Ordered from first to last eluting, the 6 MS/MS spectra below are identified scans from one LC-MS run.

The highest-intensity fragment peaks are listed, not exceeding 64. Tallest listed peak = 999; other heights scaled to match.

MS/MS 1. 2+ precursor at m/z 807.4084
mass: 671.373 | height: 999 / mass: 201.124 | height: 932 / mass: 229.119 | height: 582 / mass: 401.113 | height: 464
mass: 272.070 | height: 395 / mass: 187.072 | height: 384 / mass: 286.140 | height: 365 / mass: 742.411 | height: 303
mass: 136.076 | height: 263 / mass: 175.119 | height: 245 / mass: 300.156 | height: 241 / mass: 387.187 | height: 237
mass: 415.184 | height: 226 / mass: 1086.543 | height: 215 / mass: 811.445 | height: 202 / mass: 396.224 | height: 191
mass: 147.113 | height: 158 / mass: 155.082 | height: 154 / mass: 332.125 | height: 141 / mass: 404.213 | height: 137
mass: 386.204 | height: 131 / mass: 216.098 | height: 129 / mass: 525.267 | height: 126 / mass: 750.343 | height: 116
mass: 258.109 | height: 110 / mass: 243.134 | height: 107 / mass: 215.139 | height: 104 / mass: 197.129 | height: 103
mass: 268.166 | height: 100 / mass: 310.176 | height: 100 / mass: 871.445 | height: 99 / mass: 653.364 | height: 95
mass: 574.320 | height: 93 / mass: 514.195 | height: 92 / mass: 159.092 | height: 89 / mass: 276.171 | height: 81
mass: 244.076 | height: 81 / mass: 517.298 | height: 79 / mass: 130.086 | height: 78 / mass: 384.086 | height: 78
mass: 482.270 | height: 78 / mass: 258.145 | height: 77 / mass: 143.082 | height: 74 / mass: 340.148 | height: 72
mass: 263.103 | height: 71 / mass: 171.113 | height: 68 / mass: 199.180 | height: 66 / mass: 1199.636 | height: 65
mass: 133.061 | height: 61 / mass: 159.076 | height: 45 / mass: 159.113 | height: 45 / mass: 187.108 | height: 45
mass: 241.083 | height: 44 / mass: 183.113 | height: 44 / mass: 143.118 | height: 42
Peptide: DLGELSQEAPGLQEK 0.99
Modifications: none; Monoisotopic mass: 1612.7944 Da; Precursor error: +4.8 ppm; Source protein: Pleckstrin homology domain containing O2 (PLEKHO2, A0A9L0S652); Stretches of unproven order: D1-L2, S6-Q7, Q13-E14
What each peak is:
mass: 671.373 | height: 999 | annotation: y6 / mass: 201.124 | height: 932 | annotation: a2 / mass: 229.119 | height: 582 | annotation: b2 / mass: 401.113 | height: 464 | annotation: ?
mass: 272.070 | height: 395 | annotation: ? / mass: 187.072 | height: 384 | annotation: internal GE / mass: 286.140 | height: 365 | annotation: b3 / mass: 742.411 | height: 303 | annotation: y7
mass: 136.076 | height: 263 | annotation: ? / mass: 175.119 | height: 245 | annotation: ? / mass: 300.156 | height: 241 | annotation: internal LGE / mass: 387.187 | height: 237 | annotation: y3-NH3
mass: 415.184 | height: 226 | annotation: b4 / mass: 1086.543 | height: 215 | annotation: y10 / mass: 811.445 | height: 202 | annotation: ? / mass: 396.224 | height: 191 | annotation: internal PGLQ
mass: 147.113 | height: 158 | annotation: y1 / mass: 155.082 | height: 154 | annotation: internal PG / mass: 332.125 | height: 141 | annotation: ? / mass: 404.213 | height: 137 | annotation: y3
mass: 386.204 | height: 131 | annotation: y3-H2O / mass: 216.098 | height: 129 | annotation: internal SQ / mass: 525.267 | height: 126 | annotation: internal PGLQE / mass: 750.343 | height: 116 | annotation: ?
mass: 258.109 | height: 110 | annotation: internal QE / mass: 243.134 | height: 107 | annotation: internal EL / mass: 215.139 | height: 104 | annotation: internal EL-CO / mass: 197.129 | height: 103 | annotation: ?
mass: 268.166 | height: 100 | annotation: internal PGL / mass: 310.176 | height: 100 | annotation: ? / mass: 871.445 | height: 99 | annotation: y8 / mass: 653.364 | height: 95 | annotation: y6-H2O
mass: 574.320 | height: 93 | annotation: y5 / mass: 514.195 | height: 92 | annotation: ? / mass: 159.092 | height: 89 | annotation: ? / mass: 276.171 | height: 81 | annotation: ?
mass: 244.076 | height: 81 | annotation: ? / mass: 517.298 | height: 79 | annotation: y4 / mass: 130.086 | height: 78 | annotation: y1-NH3 / mass: 384.086 | height: 78 | annotation: ?
mass: 482.270 | height: 78 | annotation: ? / mass: 258.145 | height: 77 | annotation: a3 / mass: 143.082 | height: 74 | annotation: ? / mass: 340.148 | height: 72 | annotation: ?
mass: 263.103 | height: 71 | annotation: ? / mass: 171.113 | height: 68 | annotation: internal LG / mass: 199.180 | height: 66 | annotation: ? / mass: 1199.636 | height: 65 | annotation: y11
mass: 133.061 | height: 61 | annotation: ? / mass: 159.076 | height: 45 | annotation: internal GE-CO / mass: 159.113 | height: 45 | annotation: ? / mass: 187.108 | height: 45 | annotation: ?
mass: 241.083 | height: 44 | annotation: ? / mass: 183.113 | height: 44 | annotation: ? / mass: 143.118 | height: 42 | annotation: internal LG-CO

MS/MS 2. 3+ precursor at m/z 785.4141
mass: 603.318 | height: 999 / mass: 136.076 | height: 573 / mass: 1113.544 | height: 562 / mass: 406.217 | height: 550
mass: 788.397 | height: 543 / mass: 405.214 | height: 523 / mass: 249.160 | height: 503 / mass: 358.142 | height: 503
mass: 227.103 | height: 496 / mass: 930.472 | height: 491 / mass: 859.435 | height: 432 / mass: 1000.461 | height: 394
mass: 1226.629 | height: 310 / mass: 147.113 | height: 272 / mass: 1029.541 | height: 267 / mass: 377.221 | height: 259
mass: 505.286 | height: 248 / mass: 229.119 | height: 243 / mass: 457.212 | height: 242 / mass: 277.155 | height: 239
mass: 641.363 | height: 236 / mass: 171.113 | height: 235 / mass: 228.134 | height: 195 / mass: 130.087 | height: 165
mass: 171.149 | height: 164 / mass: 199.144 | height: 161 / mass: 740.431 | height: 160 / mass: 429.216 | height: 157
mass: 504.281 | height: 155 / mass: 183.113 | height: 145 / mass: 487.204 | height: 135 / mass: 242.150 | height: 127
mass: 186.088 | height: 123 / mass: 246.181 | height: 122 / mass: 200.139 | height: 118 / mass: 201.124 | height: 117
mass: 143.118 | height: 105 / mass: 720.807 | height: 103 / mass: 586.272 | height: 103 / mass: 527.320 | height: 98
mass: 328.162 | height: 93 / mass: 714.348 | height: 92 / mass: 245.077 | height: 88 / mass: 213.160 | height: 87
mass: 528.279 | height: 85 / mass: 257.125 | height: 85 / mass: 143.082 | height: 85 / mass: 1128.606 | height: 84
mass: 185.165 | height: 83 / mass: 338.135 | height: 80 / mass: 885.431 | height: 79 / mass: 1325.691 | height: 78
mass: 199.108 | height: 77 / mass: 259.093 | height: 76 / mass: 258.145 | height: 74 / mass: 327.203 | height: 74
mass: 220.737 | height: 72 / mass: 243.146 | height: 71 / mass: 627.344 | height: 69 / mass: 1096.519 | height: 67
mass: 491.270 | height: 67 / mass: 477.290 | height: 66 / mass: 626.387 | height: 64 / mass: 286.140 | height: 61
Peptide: LDEEVNKGDILVVAAGQPEMVK 0.99
Modifications: none; Monoisotopic mass: 2353.2199 Da; Precursor error: +0.2 ppm; Source protein: C-1-tetrahydrofolate synthase, cytoplasmic (MTHFD1, A0A9L0SVF2); Stretches of unproven order: L1-D2, N6-G8, G16-Q17, P18-E19
What each peak is:
mass: 603.318 | height: 999 | annotation: y5 / mass: 136.076 | height: 573 | annotation: ? / mass: 1113.544 | height: 562 | annotation: b10 / mass: 406.217 | height: 550 | annotation: ?
mass: 788.397 | height: 543 | annotation: y7 / mass: 405.214 | height: 523 | annotation: ? / mass: 249.160 | height: 503 | annotation: ? / mass: 358.142 | height: 503 | annotation: internal PEM
mass: 227.103 | height: 496 | annotation: internal PE / mass: 930.472 | height: 491 | annotation: y9 / mass: 859.435 | height: 432 | annotation: y8 / mass: 1000.461 | height: 394 | annotation: b9
mass: 1226.629 | height: 310 | annotation: b11 / mass: 147.113 | height: 272 | annotation: y1 / mass: 1029.541 | height: 267 | annotation: y10 / mass: 377.221 | height: 259 | annotation: y3
mass: 505.286 | height: 248 | annotation: ? / mass: 229.119 | height: 243 | annotation: b2 / mass: 457.212 | height: 242 | annotation: internal PEMV / mass: 277.155 | height: 239 | annotation: ?
mass: 641.363 | height: 236 | annotation: ? / mass: 171.113 | height: 235 | annotation: internal VA / mass: 228.134 | height: 195 | annotation: ? / mass: 130.087 | height: 165 | annotation: y1-NH3
mass: 171.149 | height: 164 | annotation: internal VV-CO / mass: 199.144 | height: 161 | annotation: internal VV / mass: 740.431 | height: 160 | annotation: ? / mass: 429.216 | height: 157 | annotation: ?
mass: 504.281 | height: 155 | annotation: ? / mass: 183.113 | height: 145 | annotation: ? / mass: 487.204 | height: 135 | annotation: b4 / mass: 242.150 | height: 127 | annotation: internal VAA
mass: 186.088 | height: 123 | annotation: internal GQ / mass: 246.181 | height: 122 | annotation: y2 / mass: 200.139 | height: 118 | annotation: ? / mass: 201.124 | height: 117 | annotation: a2
mass: 143.118 | height: 105 | annotation: internal VA-CO / mass: 720.807 | height: 103 | annotation: ? / mass: 586.272 | height: 103 | annotation: b5 / mass: 527.320 | height: 98 | annotation: ?
mass: 328.162 | height: 93 | annotation: internal AAGQ / mass: 714.348 | height: 92 | annotation: y6-NH3 / mass: 245.077 | height: 88 | annotation: internal DE / mass: 213.160 | height: 87 | annotation: internal LV
mass: 528.279 | height: 85 | annotation: ? / mass: 257.125 | height: 85 | annotation: internal AGQ / mass: 143.082 | height: 85 | annotation: internal AA / mass: 1128.606 | height: 84 | annotation: y11
mass: 185.165 | height: 83 | annotation: internal LV-CO / mass: 338.135 | height: 80 | annotation: ? / mass: 885.431 | height: 79 | annotation: b8 / mass: 1325.691 | height: 78 | annotation: b12
mass: 199.108 | height: 77 | annotation: internal PE-CO / mass: 259.093 | height: 76 | annotation: internal EE / mass: 258.145 | height: 74 | annotation: ? / mass: 327.203 | height: 74 | annotation: ?
mass: 220.737 | height: 72 | annotation: ? / mass: 243.146 | height: 71 | annotation: internal NK / mass: 627.344 | height: 69 | annotation: ? / mass: 1096.519 | height: 67 | annotation: b10-NH3
mass: 491.270 | height: 67 | annotation: ? / mass: 477.290 | height: 66 | annotation: ? / mass: 626.387 | height: 64 | annotation: ? / mass: 286.140 | height: 61 | annotation: internal GDI

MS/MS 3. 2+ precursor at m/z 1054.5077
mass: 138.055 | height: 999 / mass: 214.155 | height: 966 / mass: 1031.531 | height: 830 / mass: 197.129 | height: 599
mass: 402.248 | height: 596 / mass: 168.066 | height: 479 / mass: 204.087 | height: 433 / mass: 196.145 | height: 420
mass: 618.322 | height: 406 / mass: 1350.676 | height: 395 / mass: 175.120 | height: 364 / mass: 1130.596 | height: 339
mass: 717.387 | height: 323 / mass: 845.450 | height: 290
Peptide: QIANSEDGYVWQVTDLNR 0.90
Modifications: none; Monoisotopic mass: 2106.9970 Da; Precursor error: +1.8 ppm; Source protein: RNA-binding protein RO60 (RO60, A0A9L0RQ58); Stretches of unproven order: Q1-D7, G8-Y9, T14-D15, L16-N17
What each peak is:
mass: 138.055 | height: 999 | annotation: ? / mass: 214.155 | height: 966 | annotation: a2 / mass: 1031.531 | height: 830 | annotation: y8 / mass: 197.129 | height: 599 | annotation: ?
mass: 402.248 | height: 596 | annotation: y3 / mass: 168.066 | height: 479 | annotation: ? / mass: 204.087 | height: 433 | annotation: ? / mass: 196.145 | height: 420 | annotation: ?
mass: 618.322 | height: 406 | annotation: y5 / mass: 1350.676 | height: 395 | annotation: y11 / mass: 175.120 | height: 364 | annotation: y1 / mass: 1130.596 | height: 339 | annotation: y9
mass: 717.387 | height: 323 | annotation: y6 / mass: 845.450 | height: 290 | annotation: y7

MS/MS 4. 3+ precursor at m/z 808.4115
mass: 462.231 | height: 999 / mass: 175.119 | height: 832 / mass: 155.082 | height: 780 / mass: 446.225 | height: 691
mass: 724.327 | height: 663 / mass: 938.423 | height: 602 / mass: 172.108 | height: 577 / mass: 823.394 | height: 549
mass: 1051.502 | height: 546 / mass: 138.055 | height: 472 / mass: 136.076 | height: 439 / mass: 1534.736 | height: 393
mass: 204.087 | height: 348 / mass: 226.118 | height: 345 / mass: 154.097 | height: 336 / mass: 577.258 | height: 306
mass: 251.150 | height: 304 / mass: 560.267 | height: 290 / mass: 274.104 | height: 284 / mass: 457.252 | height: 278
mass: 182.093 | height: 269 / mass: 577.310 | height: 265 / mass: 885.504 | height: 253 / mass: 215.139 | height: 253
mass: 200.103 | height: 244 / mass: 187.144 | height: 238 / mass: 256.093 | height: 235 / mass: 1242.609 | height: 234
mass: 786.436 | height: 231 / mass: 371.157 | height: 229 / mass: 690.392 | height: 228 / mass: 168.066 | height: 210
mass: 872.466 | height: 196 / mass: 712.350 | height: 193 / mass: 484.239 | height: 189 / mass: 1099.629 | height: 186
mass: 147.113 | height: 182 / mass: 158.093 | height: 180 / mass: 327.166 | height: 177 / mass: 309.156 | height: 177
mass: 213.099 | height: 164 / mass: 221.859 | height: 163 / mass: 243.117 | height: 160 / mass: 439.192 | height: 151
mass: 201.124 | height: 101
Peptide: QAPQTIHLPSGEILDVFDASER 0.90
Modifications: none; Monoisotopic mass: 2422.2129 Da; Precursor error: -0.1 ppm; Source protein: Cytoplasmic aconitate hydratase (ACO1, A0A9L0STE1); Stretches of unproven order: Q1-A2, P3-L8, P9-I13, A19-E21
What each peak is:
mass: 462.231 | height: 999 | annotation: y4 / mass: 175.119 | height: 832 | annotation: y1 / mass: 155.082 | height: 780 | annotation: ? / mass: 446.225 | height: 691 | annotation: ?
mass: 724.327 | height: 663 | annotation: y6 / mass: 938.423 | height: 602 | annotation: y8 / mass: 172.108 | height: 577 | annotation: a2 / mass: 823.394 | height: 549 | annotation: y7
mass: 1051.502 | height: 546 | annotation: y9 / mass: 138.055 | height: 472 | annotation: ? / mass: 136.076 | height: 439 | annotation: ? / mass: 1534.736 | height: 393 | annotation: y14
mass: 204.087 | height: 348 | annotation: ? / mass: 226.118 | height: 345 | annotation: internal PQ / mass: 154.097 | height: 336 | annotation: ? / mass: 577.258 | height: 306 | annotation: y5
mass: 251.150 | height: 304 | annotation: internal IH / mass: 560.267 | height: 290 | annotation: ? / mass: 274.104 | height: 284 | annotation: ? / mass: 457.252 | height: 278 | annotation: ?
mass: 182.093 | height: 269 | annotation: b2-H2O / mass: 577.310 | height: 265 | annotation: internal PQTIH / mass: 885.504 | height: 253 | annotation: ? / mass: 215.139 | height: 253 | annotation: internal TI
mass: 200.103 | height: 244 | annotation: b2 / mass: 187.144 | height: 238 | annotation: internal TI-CO / mass: 256.093 | height: 235 | annotation: ? / mass: 1242.609 | height: 234 | annotation: b12-NH3
mass: 786.436 | height: 231 | annotation: ? / mass: 371.157 | height: 229 | annotation: internal PSGE / mass: 690.392 | height: 228 | annotation: internal PQTIHL / mass: 168.066 | height: 210 | annotation: ?
mass: 872.466 | height: 196 | annotation: b8-NH3 / mass: 712.350 | height: 193 | annotation: ? / mass: 484.239 | height: 189 | annotation: internal PSGEI / mass: 1099.629 | height: 186 | annotation: ?
mass: 147.113 | height: 182 | annotation: ? / mass: 158.093 | height: 180 | annotation: y1-NH3 / mass: 327.166 | height: 177 | annotation: internal PQT / mass: 309.156 | height: 177 | annotation: internal PQT-H2O
mass: 213.099 | height: 164 | annotation: ? / mass: 221.859 | height: 163 | annotation: ? / mass: 243.117 | height: 160 | annotation: ? / mass: 439.192 | height: 151 | annotation: ?
mass: 201.124 | height: 101 | annotation: ?
Another precursor seems to contribute: GDTLETLVLLNPSDK, 2+, precursor 807.93. Ions: y1 at 147.113, b3 at 274.104, y4 at 446.225, y5 at 560.267, y7 at 786.436, y8 at 885.504, y10 at 1099.629

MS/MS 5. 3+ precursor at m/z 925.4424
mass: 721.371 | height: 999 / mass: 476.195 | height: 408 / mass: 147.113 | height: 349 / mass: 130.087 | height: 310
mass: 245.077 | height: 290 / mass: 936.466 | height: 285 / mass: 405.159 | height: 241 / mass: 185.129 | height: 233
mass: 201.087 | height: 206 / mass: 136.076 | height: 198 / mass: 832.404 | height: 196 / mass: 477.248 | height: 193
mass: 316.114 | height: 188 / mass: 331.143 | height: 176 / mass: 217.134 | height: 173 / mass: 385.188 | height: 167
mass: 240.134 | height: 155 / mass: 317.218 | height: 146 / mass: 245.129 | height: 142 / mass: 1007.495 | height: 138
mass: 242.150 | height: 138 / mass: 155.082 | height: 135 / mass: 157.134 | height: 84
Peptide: IAFNSYELGSLQAEDEASQPFC[Carbamidomethyl]AVK 0.90
Modifications: carbamidomethylation on C22; Monoisotopic mass: 2773.2905 Da; Precursor error: +5.4 ppm; Source protein: protein kinase C (PRKCD, A0A9L0SNH0); Stretches of unproven order: I1-A2, F3-E16, S18-Q19, P20-F21, A23-V24
What each peak is:
mass: 721.371 | height: 999 | annotation: y6 / mass: 476.195 | height: 408 | annotation: internal PFC[Carbamidomethyl]A / mass: 147.113 | height: 349 | annotation: y1 / mass: 130.087 | height: 310 | annotation: y1-NH3
mass: 245.077 | height: 290 | annotation: internal ED / mass: 936.466 | height: 285 | annotation: y8 / mass: 405.159 | height: 241 | annotation: internal PFC[Carbamidomethyl] / mass: 185.129 | height: 233 | annotation: b2
mass: 201.087 | height: 206 | annotation: internal AE / mass: 136.076 | height: 198 | annotation: immonium Y / mass: 832.404 | height: 196 | annotation: y7-NH3 / mass: 477.248 | height: 193 | annotation: y4
mass: 316.114 | height: 188 | annotation: internal AED / mass: 331.143 | height: 176 | annotation: internal C[Carbamidomethyl]AV / mass: 217.134 | height: 173 | annotation: internal PF-CO / mass: 385.188 | height: 167 | annotation: ?
mass: 240.134 | height: 155 | annotation: ? / mass: 317.218 | height: 146 | annotation: y3 / mass: 245.129 | height: 142 | annotation: internal PF / mass: 1007.495 | height: 138 | annotation: y9
mass: 242.150 | height: 138 | annotation: internal LQ / mass: 155.082 | height: 135 | annotation: ? / mass: 157.134 | height: 84 | annotation: a2

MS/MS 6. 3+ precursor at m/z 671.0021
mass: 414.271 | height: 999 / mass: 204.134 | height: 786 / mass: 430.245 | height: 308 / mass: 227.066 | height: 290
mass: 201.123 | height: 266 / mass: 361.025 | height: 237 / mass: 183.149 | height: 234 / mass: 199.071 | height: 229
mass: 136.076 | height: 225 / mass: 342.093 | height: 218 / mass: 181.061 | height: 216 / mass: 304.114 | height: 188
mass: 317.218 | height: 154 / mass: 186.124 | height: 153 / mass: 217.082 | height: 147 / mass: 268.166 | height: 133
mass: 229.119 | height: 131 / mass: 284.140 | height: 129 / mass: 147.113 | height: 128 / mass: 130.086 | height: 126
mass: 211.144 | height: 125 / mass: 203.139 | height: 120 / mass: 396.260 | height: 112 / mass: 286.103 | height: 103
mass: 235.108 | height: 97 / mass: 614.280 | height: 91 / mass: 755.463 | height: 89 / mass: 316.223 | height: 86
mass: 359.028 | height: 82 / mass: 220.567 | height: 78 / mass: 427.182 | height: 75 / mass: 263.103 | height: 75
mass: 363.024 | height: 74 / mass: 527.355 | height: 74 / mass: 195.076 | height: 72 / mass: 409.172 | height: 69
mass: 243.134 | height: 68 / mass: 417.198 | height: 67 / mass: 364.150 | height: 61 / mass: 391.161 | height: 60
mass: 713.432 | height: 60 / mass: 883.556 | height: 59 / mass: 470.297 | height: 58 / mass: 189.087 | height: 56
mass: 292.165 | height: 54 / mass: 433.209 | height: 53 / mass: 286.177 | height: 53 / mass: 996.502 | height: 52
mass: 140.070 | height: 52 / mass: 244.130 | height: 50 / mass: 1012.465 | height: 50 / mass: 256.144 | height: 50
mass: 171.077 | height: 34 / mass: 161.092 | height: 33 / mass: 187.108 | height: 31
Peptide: EDDLETDFYKDLIPLGK 0.90
Modifications: none; Monoisotopic mass: 2009.9834 Da; Precursor error: +0.6 ppm; Source protein: Complement component C6 (C6, A0A5F5PZ48); Stretches of unproven order: E1-Y9, D11-L12
What each peak is:
mass: 414.271 | height: 999 | annotation: y4 / mass: 204.134 | height: 786 | annotation: y2 / mass: 430.245 | height: 308 | annotation: ? / mass: 227.066 | height: 290 | annotation: b2-H2O
mass: 201.123 | height: 266 | annotation: internal DL-CO / mass: 361.025 | height: 237 | annotation: ? / mass: 183.149 | height: 234 | annotation: internal IP-CO / mass: 199.071 | height: 229 | annotation: ?
mass: 136.076 | height: 225 | annotation: immonium Y / mass: 342.093 | height: 218 | annotation: b3-H2O / mass: 181.061 | height: 216 | annotation: ? / mass: 304.114 | height: 188 | annotation: ?
mass: 317.218 | height: 154 | annotation: y3 / mass: 186.124 | height: 153 | annotation: y2-H2O / mass: 217.082 | height: 147 | annotation: a2 / mass: 268.166 | height: 133 | annotation: internal PLG
mass: 229.119 | height: 131 | annotation: internal DL / mass: 284.140 | height: 129 | annotation: ? / mass: 147.113 | height: 128 | annotation: y1 / mass: 130.086 | height: 126 | annotation: y1-NH3
mass: 211.144 | height: 125 | annotation: internal IP / mass: 203.139 | height: 120 | annotation: ? / mass: 396.260 | height: 112 | annotation: y4-H2O / mass: 286.103 | height: 103 | annotation: ?
mass: 235.108 | height: 97 | annotation: internal DF-CO / mass: 614.280 | height: 91 | annotation: ? / mass: 755.463 | height: 89 | annotation: y7 / mass: 316.223 | height: 86 | annotation: ?
mass: 359.028 | height: 82 | annotation: ? / mass: 220.567 | height: 78 | annotation: ? / mass: 427.182 | height: 75 | annotation: ? / mass: 263.103 | height: 75 | annotation: internal DF
mass: 363.024 | height: 74 | annotation: ? / mass: 527.355 | height: 74 | annotation: y5 / mass: 195.076 | height: 72 | annotation: ? / mass: 409.172 | height: 69 | annotation: ?
mass: 243.134 | height: 68 | annotation: internal LE / mass: 417.198 | height: 67 | annotation: ? / mass: 364.150 | height: 61 | annotation: internal TDF / mass: 391.161 | height: 60 | annotation: ?
mass: 713.432 | height: 60 | annotation: ? / mass: 883.556 | height: 59 | annotation: y8 / mass: 470.297 | height: 58 | annotation: internal KDLI / mass: 189.087 | height: 56 | annotation: ?
mass: 292.165 | height: 54 | annotation: internal YK / mass: 433.209 | height: 53 | annotation: ? / mass: 286.177 | height: 53 | annotation: ? / mass: 996.502 | height: 52 | annotation: ?
mass: 140.070 | height: 52 | annotation: ? / mass: 244.130 | height: 50 | annotation: internal KD / mass: 1012.465 | height: 50 | annotation: ? / mass: 256.144 | height: 50 | annotation: ?
mass: 171.077 | height: 34 | annotation: ? / mass: 161.092 | height: 33 | annotation: ? / mass: 187.108 | height: 31 | annotation: y2-NH3

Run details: The sample analysed here came from Equus caballus. Digestion was done with trypsin. The instrument was Q Exactive.